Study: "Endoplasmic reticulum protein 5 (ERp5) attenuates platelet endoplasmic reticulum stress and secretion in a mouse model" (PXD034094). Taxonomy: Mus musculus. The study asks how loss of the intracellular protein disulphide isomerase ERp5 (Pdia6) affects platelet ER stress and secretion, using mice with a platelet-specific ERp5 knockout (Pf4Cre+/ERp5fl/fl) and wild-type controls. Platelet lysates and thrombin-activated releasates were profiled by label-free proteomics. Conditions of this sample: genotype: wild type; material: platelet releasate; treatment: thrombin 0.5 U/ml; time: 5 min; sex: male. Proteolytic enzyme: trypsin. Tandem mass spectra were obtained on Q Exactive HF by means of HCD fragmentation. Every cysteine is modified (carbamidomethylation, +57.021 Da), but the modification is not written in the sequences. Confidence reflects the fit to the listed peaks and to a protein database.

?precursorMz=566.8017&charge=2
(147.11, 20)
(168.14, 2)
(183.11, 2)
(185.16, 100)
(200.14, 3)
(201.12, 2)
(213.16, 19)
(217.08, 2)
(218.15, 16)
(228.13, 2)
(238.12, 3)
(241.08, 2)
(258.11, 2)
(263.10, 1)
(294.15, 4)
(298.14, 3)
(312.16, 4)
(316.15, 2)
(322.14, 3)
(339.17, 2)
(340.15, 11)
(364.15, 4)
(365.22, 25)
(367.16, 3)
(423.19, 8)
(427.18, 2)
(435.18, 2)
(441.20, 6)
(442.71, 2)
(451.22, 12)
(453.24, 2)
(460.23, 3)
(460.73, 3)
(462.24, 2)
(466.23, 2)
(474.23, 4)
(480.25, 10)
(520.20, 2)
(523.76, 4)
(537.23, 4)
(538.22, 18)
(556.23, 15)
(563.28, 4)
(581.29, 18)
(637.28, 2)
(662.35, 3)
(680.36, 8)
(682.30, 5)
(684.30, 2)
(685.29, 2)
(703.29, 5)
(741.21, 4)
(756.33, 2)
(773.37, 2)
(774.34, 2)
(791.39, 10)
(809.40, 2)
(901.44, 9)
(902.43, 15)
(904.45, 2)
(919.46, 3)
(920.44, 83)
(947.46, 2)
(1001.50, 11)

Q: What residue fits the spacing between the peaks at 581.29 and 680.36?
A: The observed gap, 99.07, agrees with the residue mass of valine (V), 99.07.

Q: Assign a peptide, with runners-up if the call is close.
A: LVQ(-nh3)EVTDFAK
Conf.: very likely, 90%

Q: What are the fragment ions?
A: 147.11: y1; 185.16: a2; 200.14: y2-H2O; 201.12: y2-NH3; 213.16: b2; 217.08: internal TD; 218.15: y2; 241.08: internal Q(-nh3)E; 263.10: internal DF; 298.14: internal VTD-H2O; 316.15: internal VTD; 322.14: internal VQ(-nh3)E-H2O; 340.15: internal VQ(-nh3)E; 364.15: internal TDF; 365.22: y3; 441.20: internal Q(-nh3)EVT; 460.73: y8(2+); 462.24: y4-H2O; 480.25: y4; 563.28: y5-H2O; 581.29: y5; 662.35: y6-H2O; 680.36: y6; 791.39: y7-H2O; 809.40: y7; 902.43: y8-H2O; 920.44: y8; 1001.50: y9-H2O

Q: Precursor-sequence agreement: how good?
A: The expected m/z is 566.7979, making the error +6.8 ppm.

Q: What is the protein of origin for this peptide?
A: Albumin (Alb, P07724), residues 66 to 75.

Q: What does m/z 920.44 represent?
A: At m/z 920.44: y8, corresponding to the last 8 residues (QEVTDFAK), charge 1+.

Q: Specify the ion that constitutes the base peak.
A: Assignment for m/z 185.16: a2, i.e. the first 2 residues (LV), charge 1+, minus CO.